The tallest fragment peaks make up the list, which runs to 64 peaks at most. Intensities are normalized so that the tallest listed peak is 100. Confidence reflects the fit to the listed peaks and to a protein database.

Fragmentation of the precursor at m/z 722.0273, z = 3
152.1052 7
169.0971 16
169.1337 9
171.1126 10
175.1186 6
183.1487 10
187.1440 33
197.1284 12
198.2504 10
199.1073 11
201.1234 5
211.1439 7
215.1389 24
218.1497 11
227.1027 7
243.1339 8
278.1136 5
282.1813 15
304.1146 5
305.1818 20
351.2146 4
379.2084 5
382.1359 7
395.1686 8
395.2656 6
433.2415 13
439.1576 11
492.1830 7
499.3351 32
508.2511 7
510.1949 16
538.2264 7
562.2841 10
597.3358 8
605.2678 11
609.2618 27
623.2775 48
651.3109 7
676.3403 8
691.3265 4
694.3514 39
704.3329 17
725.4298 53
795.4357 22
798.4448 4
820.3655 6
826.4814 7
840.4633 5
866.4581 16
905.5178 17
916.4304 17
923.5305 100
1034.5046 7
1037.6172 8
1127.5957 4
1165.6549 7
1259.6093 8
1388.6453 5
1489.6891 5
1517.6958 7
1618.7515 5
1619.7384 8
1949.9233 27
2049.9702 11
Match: LTSDLDSLRETLEEEQSAK [probable, 90%]
Mods: none
Molecular formula: C89H150N24O38
Calculated mass: 2163.0543 Da
Intensity explained: 23%
Bond coverage: 8 of 18
Observed mass: 2163.060 Da
Annotation: 187.1440 [a2]; 1949.9233 [y17]; 215.1389 [b2]; 305.1818 [y3]; 916.4304 [y8-NH3]; 433.2415 [y4]; 197.1284 [b2-H2O]; 218.1497 [y2]; 562.2841 [y5]; 651.3109 [y11-H2O^2+]; 1034.5046 [y9]; 820.3655 [y7]; 304.1146 [int TSD]; 201.1234 [y2-NH3]; 691.3265 [y6]

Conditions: The biological source of the sample is Schistosoma mansoni. Conditions of this sample: material: esophageal fragment; time: adult, 45 days after mouse infection. Digested with trypsin.